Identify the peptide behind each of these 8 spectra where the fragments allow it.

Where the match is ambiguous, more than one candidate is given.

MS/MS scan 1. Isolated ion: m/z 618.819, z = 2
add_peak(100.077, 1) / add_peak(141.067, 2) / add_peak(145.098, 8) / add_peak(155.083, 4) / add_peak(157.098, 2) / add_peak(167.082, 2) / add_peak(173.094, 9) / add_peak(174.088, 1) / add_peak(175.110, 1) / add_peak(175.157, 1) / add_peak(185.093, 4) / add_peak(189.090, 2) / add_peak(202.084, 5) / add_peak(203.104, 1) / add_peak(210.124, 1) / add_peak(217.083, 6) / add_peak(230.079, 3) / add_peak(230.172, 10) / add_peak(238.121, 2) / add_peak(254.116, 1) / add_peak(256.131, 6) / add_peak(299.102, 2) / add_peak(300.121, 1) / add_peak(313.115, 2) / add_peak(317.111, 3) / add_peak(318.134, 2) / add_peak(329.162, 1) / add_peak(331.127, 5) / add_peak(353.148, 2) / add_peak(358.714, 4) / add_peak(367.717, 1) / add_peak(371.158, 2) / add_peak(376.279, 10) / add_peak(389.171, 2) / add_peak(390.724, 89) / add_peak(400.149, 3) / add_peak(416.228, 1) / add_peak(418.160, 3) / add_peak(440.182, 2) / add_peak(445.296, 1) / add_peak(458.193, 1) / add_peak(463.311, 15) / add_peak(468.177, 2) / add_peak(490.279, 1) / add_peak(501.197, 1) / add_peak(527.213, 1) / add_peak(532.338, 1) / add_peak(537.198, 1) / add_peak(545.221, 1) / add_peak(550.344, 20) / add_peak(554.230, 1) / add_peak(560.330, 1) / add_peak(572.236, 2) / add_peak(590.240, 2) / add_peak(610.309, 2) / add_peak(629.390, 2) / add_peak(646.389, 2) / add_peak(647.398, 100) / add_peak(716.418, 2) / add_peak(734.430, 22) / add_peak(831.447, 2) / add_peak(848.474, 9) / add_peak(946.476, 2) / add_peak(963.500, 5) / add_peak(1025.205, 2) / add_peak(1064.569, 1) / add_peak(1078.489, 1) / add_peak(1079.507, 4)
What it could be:
#1 ATTDNSPSSK[TMT6plex] (confidence 0.99)
Assignments:
- 145.098: a2
- 155.083: b2-H2O
- 157.098: int. SP-CO
- 167.082: int. SP-H2O
- 173.094: b2
- 174.088: int. NS-CO
- 175.110: int. TT-CO
- 185.093: int. SP
- 189.090: int. TD-CO
- 202.084: int. NS
- 203.104: int. TT
- 217.083: int. TD
- 230.079: int. DN
- 230.172: intact tag
- 256.131: b3-H2O
- 299.102: int. DNS-H2O
- 300.121: int. TTD-H2O
- 313.115: int. TDN-H2O
- 317.111: int. DNS
- 318.134: int. TTD
- 331.127: int. TDN
- 358.714: y5-H2O(2+)
- 367.717: y5(2+)
- 371.158: b4-H2O
- 376.279: y1
- 389.171: b4
- 416.228: y6-NH3(2+)
- 418.160: int. TDNS
- 445.296: y2-H2O
- 463.311: y2
- 532.338: y3-H2O
- 550.344: y3
- 572.236: b6-H2O
- 610.309: precursor-NH3(2+)
- 629.390: y4-H2O
- 647.398: y4
- 716.418: y5-H2O
- 734.430: y5
- 831.447: y6-NH3
- 848.474: y6
- 946.476: y7-NH3
- 963.500: y7

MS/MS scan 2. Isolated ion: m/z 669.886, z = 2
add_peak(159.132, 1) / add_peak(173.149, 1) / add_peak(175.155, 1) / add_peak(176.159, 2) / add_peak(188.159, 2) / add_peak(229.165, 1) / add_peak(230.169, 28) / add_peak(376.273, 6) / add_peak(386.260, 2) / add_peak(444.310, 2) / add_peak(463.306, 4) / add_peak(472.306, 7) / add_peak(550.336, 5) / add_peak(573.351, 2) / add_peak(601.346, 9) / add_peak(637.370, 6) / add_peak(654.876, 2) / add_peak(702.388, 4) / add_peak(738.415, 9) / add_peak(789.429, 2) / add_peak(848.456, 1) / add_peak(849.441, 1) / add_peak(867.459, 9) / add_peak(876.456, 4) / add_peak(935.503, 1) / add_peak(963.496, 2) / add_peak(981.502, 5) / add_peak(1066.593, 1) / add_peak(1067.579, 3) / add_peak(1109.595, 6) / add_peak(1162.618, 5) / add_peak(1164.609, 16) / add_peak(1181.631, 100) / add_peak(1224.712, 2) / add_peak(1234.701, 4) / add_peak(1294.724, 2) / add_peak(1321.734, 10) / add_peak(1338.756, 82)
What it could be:
#1 NK[TMT6plex]ETSSSK[TMT6plex] (confidence 0.99)
Assignments:
- 230.169: intact tag
- 376.273: y1
- 444.310: a2
- 463.306: y2
- 472.306: b2
- 550.336: y3
- 573.351: a3
- 601.346: b3
- 637.370: y4
- 702.388: b4
- 738.415: y5
- 789.429: b5
- 849.441: y6-H2O
- 867.459: y6
- 876.456: b6
- 963.496: b7
- 1224.712: y7
- 1338.756: precursor

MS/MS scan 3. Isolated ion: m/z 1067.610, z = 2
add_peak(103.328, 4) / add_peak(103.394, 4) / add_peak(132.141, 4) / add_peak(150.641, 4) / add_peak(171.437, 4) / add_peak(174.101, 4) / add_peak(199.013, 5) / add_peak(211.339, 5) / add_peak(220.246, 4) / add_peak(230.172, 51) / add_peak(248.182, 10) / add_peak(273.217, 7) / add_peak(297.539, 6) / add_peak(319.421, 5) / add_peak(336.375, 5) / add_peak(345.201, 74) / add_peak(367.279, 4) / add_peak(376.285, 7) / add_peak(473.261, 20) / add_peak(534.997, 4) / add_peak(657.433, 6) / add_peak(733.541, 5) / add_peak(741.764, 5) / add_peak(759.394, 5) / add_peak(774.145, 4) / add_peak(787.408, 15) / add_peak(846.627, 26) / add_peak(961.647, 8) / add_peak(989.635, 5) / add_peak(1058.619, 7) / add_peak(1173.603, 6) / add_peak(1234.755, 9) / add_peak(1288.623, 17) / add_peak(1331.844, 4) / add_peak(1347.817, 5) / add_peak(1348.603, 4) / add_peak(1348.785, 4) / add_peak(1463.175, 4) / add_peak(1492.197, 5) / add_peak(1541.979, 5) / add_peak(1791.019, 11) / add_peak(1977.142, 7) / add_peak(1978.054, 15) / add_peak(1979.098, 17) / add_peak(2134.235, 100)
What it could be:
#1 [TMT6plex]-N[Deamidated]QWQLSADDLK[TMT6plex]K[TMT6plex] (confidence 0.98)
Assignments:
- 230.172: intact tag
- 345.201: b1
- 473.261: b2
- 733.541: y2
- 787.408: b4
- 846.627: y3
- 961.647: y4
- 1058.619: precursor-H2O(2+)
- 1234.755: y7
- 1288.623: b9
- 2134.235: precursor

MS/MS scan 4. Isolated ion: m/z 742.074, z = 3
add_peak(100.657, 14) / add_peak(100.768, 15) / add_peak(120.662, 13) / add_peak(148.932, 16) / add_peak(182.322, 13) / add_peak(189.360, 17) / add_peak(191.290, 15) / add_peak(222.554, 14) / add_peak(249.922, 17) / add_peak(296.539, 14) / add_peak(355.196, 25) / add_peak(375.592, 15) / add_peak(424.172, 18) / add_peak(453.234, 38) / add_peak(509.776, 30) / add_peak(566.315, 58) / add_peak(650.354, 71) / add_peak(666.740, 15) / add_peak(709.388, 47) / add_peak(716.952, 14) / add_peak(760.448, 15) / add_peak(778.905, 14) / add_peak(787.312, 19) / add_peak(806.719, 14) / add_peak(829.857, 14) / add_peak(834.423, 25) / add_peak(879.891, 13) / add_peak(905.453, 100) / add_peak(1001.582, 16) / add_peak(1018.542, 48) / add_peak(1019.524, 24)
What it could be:
#1 [TMT6plex]-M[Oxidation]AEQVTLSRTQVC[Propionamide]GILR via the M+3 peak (confidence 0.30)
Assignments:
- 650.354: y11-NH3(2+)
- 709.388: y12(2+)
- 905.453: b6
- 1018.542: b7

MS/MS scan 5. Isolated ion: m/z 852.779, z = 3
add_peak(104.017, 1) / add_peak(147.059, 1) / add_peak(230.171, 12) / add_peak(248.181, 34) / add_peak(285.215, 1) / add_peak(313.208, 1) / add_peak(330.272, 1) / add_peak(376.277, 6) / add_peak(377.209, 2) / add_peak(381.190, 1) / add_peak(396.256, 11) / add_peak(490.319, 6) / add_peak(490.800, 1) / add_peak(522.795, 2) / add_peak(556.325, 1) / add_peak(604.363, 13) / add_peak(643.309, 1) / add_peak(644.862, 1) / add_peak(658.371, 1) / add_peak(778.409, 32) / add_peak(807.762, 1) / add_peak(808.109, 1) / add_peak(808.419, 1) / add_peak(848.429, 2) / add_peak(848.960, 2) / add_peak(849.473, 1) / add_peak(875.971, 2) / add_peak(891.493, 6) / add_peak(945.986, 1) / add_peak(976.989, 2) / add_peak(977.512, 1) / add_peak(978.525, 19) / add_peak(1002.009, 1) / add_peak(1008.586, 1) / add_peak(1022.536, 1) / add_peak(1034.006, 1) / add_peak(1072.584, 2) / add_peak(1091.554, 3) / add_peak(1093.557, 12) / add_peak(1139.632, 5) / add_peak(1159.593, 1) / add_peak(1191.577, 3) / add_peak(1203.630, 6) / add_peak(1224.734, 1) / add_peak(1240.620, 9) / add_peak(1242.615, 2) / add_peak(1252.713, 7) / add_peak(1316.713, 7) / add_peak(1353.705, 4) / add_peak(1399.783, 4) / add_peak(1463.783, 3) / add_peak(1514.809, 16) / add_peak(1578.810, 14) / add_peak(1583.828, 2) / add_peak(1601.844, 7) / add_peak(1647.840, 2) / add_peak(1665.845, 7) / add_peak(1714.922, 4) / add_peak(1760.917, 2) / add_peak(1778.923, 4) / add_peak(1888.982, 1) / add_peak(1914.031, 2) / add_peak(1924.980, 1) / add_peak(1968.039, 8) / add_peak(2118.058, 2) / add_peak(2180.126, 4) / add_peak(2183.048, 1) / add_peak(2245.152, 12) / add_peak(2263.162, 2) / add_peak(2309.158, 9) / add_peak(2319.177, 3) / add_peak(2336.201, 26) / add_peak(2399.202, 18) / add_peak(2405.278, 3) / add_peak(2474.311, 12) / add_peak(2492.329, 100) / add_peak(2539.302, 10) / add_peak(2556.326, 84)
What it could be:
#1 [TMT6plex]-MHESMK[TMT6plex]LFDSIC[Propionamide]NNK[TMT6plex] via the M+1 peak (confidence 0.90)
Assignments:
- 230.171: intact tag
- 376.277: y1
- 490.319: y2
- 604.363: y3
- 658.371: b7(2+)
- 778.409: y4
- 891.493: y5
- 978.525: y6
- 1093.557: y7
- 1240.620: y8
- 1353.705: y9
- 1647.840: b10-NH3
- 1760.917: b11-NH3

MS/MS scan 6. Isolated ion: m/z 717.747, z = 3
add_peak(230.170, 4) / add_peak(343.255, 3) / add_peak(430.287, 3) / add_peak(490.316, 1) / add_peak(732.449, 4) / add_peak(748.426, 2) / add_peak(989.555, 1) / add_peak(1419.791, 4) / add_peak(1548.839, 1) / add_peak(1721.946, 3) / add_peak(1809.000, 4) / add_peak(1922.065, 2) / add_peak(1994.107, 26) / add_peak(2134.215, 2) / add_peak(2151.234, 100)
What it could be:
#1 [TMT6plex]-LSPEYK[TMT6plex]QN[Deamidated]EINK[TMT6plex] (confidence 0.80)
#2 [TMT6plex]-LSPEYK[TMT6plex]Q[Deamidated]NEINK[TMT6plex] (confidence 0.15)
Too few site-determining ions to place the modification firmly.
Assignments, taking the likeliest candidate:
- 230.170: intact tag
- 343.255: b1
- 430.287: b2
- 490.316: y2
- 732.449: y4
- 748.426: y8(2+)
- 1419.791: b8
- 1548.839: b9
- 1721.946: y10
- 1809.000: y11
- 2151.234: precursor

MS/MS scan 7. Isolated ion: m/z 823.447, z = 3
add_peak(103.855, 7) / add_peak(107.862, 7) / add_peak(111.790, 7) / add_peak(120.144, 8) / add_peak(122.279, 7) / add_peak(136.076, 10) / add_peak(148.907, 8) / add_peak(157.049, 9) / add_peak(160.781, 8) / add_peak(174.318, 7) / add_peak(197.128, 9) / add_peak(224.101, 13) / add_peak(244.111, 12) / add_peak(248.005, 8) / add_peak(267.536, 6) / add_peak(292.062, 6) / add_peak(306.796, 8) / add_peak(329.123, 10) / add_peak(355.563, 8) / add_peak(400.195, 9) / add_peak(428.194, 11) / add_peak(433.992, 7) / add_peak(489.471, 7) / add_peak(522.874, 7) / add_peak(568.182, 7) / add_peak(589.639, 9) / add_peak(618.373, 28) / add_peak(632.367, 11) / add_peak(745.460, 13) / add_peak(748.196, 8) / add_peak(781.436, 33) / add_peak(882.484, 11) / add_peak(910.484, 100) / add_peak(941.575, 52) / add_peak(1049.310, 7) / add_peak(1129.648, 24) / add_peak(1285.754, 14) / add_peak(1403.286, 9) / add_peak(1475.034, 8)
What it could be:
#1 [TMT6plex]-GAFLYEPC[Propionamide]GVSTPVLSTGVLR via the M+2 peak (confidence 0.90)
Assignments:
- 136.076: imm(Y)
- 197.128: int. PV
- 329.123: int. PC[Propionamide]G
- 428.194: int. PC[Propionamide]GV
- 618.373: b4
- 632.367: y6
- 745.460: y7
- 781.436: b5
- 882.484: a6
- 910.484: b6
- 941.575: y9
- 1129.648: y11
- 1285.754: y13

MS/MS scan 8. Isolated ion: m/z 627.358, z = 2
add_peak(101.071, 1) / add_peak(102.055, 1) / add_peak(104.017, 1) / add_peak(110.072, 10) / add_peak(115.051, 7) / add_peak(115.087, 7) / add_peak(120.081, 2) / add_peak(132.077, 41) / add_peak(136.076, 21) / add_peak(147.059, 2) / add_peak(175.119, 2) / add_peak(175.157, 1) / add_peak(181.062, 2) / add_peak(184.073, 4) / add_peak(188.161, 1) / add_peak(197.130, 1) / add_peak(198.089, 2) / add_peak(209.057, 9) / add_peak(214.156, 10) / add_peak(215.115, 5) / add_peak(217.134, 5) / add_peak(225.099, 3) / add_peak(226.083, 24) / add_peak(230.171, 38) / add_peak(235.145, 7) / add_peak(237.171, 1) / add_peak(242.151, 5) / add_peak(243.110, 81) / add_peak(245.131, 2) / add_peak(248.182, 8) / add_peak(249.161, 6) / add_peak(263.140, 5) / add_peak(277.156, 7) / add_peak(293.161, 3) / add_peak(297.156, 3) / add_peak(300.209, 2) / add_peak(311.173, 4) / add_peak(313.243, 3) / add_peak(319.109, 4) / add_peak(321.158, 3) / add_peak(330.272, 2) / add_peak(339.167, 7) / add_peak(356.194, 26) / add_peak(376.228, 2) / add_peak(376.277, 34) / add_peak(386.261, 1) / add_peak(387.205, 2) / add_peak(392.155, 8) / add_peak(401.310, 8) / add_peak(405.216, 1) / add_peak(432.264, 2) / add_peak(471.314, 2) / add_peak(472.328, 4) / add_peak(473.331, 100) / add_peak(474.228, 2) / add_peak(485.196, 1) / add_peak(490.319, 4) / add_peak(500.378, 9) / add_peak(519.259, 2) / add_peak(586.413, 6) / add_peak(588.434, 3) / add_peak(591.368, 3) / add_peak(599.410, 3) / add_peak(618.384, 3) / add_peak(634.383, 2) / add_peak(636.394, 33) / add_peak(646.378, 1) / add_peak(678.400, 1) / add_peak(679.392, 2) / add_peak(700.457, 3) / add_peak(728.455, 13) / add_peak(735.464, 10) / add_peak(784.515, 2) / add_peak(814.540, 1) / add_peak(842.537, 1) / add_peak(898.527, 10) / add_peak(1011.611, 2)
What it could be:
#1 NQIYVYPK[TMT6plex] (confidence 0.99)
Assignments:
- 101.071: imm(Q)
- 136.076: imm(Y)
- 214.156: int. QI-CO
- 215.115: a2
- 225.099: b2-H2O
- 226.083: b2-NH3
- 230.171: intact tag
- 235.145: int. YV-CO
- 242.151: int. QI
- 243.110: b2
- 249.161: int. IY-CO
- 263.140: int. YV
- 277.156: int. IY
- 339.167: b3-NH3
- 356.194: b3
- 376.228: int. IYV
- 376.277: y1
- 405.216: int. QIY
- 473.331: y2
- 519.259: b4
- 618.384: y3-H2O
- 636.394: y3
- 735.464: y4
- 898.527: y5
- 1011.611: y6

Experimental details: Taxonomy: Mus musculus. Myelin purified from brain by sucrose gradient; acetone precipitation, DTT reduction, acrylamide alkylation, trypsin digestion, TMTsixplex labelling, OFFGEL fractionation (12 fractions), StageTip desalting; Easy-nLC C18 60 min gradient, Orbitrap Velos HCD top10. Peptides were generated by digestion with trypsin. The spectra were recorded on LTQ Orbitrap Velos. The peak lists were processed by MaxQuant, which moves fragments of known charge to their 1+ m/z.